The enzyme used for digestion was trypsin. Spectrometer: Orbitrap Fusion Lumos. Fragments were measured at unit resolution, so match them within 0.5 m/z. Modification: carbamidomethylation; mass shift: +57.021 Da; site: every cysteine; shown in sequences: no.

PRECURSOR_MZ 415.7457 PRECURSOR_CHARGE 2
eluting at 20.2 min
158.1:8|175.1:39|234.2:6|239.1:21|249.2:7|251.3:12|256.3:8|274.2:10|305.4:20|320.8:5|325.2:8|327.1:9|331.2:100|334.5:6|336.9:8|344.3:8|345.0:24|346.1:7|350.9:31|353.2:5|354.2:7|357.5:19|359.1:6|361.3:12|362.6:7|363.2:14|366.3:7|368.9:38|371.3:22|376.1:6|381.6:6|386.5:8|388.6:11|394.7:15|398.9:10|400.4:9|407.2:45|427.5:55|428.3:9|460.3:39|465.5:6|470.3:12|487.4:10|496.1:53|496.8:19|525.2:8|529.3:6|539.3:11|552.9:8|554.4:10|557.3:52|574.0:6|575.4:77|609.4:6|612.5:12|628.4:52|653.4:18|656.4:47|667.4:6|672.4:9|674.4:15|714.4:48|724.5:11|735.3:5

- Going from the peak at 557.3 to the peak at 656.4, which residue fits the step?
  It works out to 99.1, which fits valine (V) (residue mass 99.1).

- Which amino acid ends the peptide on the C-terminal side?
  Arginine, written R.

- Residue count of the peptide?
  The peptide has 7 residues.

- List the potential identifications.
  {"VRDVSVR": "99%"}

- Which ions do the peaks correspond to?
  y(1) (175.1); b(2)-NH3 (239.1); b(2) (256.3); y(2) (274.2); y(3)-NH3 (344.3); b(3)-H2O (353.2); b(3)-NH3 (354.2); y(3) (361.3); y(6)²⁺ (366.3); b(3) (371.3); y(4) (460.3); b(4) (470.3); a(5) (529.3); b(5)-H2O (539.3); b(5) (557.3); y(5) (575.4); b(6) (656.4)

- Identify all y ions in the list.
  y1, y2, y3, y4, y5 and y6.

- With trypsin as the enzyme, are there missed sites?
  Cleavage was missed after R2, for a total of 1.

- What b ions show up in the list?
  b2, b3, b4, b5 and b6.

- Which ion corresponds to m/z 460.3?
  Ion y(4) is the peak at m/z 460.3: the last 4 residues (VSVR), charge 1+.